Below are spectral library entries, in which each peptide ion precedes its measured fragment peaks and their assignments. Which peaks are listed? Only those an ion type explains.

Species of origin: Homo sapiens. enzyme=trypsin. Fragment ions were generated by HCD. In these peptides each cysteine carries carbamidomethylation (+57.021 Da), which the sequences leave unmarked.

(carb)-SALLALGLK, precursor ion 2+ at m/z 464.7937
614.4229/1.00 y6
501.3391/0.74 y5
184.0715/0.57 b2-H2O
727.5074/0.54 y7
317.2179/0.38 y3
430.3017/0.35 y4
315.1664/0.26 b3
202.0820/0.25 b2
355.2333/0.21 int LALG
147.1126/0.19 y1
798.5434/0.18 y8
242.1497/0.14 int ALG
129.1022/0.13 y1-H2O
287.1718/0.13 a3
185.1282/0.12 int AL
157.1334/0.12 int AL-CO
260.1965/0.11 y2
199.1803/0.11 int LL-CO
130.0862/0.11 y1-NH3
298.2128/0.10 int ALL
227.1751/0.09 int LL
131.0450/0.06 b1
143.1179/0.06 int LG-CO
284.1965/0.05 int LGL
428.2519/0.05 b4
171.1131/0.03 int LG
499.2888/0.03 b5
369.2492/0.03 int ALLA
242.1866/0.02 y2-H2O
364.2562/0.02 y7++
Match confidence: 99%

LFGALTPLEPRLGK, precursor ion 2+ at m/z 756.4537
909.5513/1.00 y8
1010.5970/0.44 y9
233.1648/0.31 a2
318.1806/0.31 b3
1251.7413/0.29 y12
389.2182/0.27 b4
1123.6808/0.27 y10
570.3712/0.20 y5
261.1592/0.16 b2
361.2241/0.16 a4
120.0806/0.15 F immonium
276.1336/0.15 int FGA
242.1505/0.09 int GAL
215.1387/0.08 int LT
343.1974/0.07 int GALT
147.1128/0.05 y1
205.0975/0.03 int FG
204.1353/0.03 y2
187.1453/0.03 int LT-CO
185.1291/0.03 int AL
455.2833/0.02 y8++
Match confidence: 99%

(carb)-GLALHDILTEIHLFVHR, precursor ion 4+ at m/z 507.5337
671.3984/1.00 y5
558.3140/0.89 y4
808.4561/0.61 y6
543.9661/0.55 y13+++
404.7318/0.42 y6++
251.1498/0.37 int LH
175.1189/0.37 y1
576.3188/0.30 y9++
253.0928/0.30 int HD
747.4171/0.26 y12++ isotope
746.9148/0.25 y12++
366.1767/0.22 int LHD
411.2455/0.21 y3
214.1185/0.21 b2
437.2146/0.19 int ALHD
632.8604/0.19 y10++
461.2745/0.18 y7++
921.5423/0.18 y7
605.3392/0.16 y15+++
312.1773/0.15 y2
1151.6310/0.14 y9
322.1877/0.14 int ALH
223.1552/0.13 int LH-CO
157.1335/0.13 int LA-CO
689.4015/0.13 y11++
650.3248/0.12 b6
763.4069/0.11 b7
231.0975/0.10 int TE
815.4454/0.10 y13++
201.1232/0.10 int DI-CO
1050.5807/0.09 y8
229.1183/0.09 int DI
285.1561/0.09 b3
295.1515/0.07 y2-NH3
481.2373/0.07 int TEIH
479.2599/0.07 int LHDI
525.7949/0.07 y8++
186.1236/0.07 a2
541.2885/0.06 y4-NH3
120.0812/0.06 F immonium
581.6589/0.05 y14+++
185.1286/0.05 int LA
326.1713/0.05 int LTE-H2O
516.7902/0.05 y8-H2O++
1264.7205/0.05 y10
1265.7209/0.05 y10 isotope
215.1392/0.05 int LT
344.1805/0.05 int LTE
654.3739/0.05 y5-NH3
203.1028/0.04 int TE-CO
197.1282/0.04 int LT-H2O
567.3144/0.04 y9-H2O++
342.2030/0.04 int DIL
737.9137/0.04 y12-H2O++
364.2330/0.04 int IHL
Match confidence: 99%

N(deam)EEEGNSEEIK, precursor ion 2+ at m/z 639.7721
245.0766/1.00 b2
217.0818/0.92 a2
776.3773/0.82 y7
905.4199/0.70 y8
1034.4633/0.56 y9
374.1198/0.27 b3
605.3135/0.26 y5
147.1126/0.22 y1
260.1964/0.16 y2
259.0924/0.16 int EE
1016.4534/0.15 y9-H2O
887.4083/0.14 y8-H2O
241.0812/0.14 int EE-H2O
102.0552/0.13 E immonium
719.3529/0.12 y6
130.0861/0.12 y1-NH3
356.1082/0.10 b3-H2O
888.4000/0.09 y8-NH3
518.2862/0.08 y4
389.2413/0.07 y3
129.1019/0.07 y1-H2O
346.1249/0.06 a3
503.1629/0.06 b4
759.3452/0.06 y7-NH3
231.0976/0.05 int EE-CO
227.0663/0.05 b2-H2O
371.2301/0.05 y3-H2O
485.1523/0.02 b4-H2O
202.0825/0.02 int NS
Match confidence: 99%

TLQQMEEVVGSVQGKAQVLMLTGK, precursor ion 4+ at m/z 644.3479
758.9270/1.00 y15++
129.1022/0.90 y1-H2O
187.1445/0.39 a2
305.1820/0.35 y3
215.1390/0.33 b2
628.3645/0.32 y12-H2O++
808.4633/0.31 y16++
201.1236/0.19 y4-NH3++
130.0868/0.19 y1-NH3
418.2665/0.18 y4
147.1131/0.18 y1
549.3065/0.17 y5
628.8584/0.17 y12-NH3++
204.1345/0.15 y2
960.5505/0.15 y9
197.1284/0.14 b2-H2O
860.3862/0.14 b7
686.8996/0.13 y13++
834.4293/0.12 b16-H2O++
573.3430/0.12 y11++
186.1242/0.08 y2-H2O
187.1081/0.08 y2-NH3
Match confidence: 99%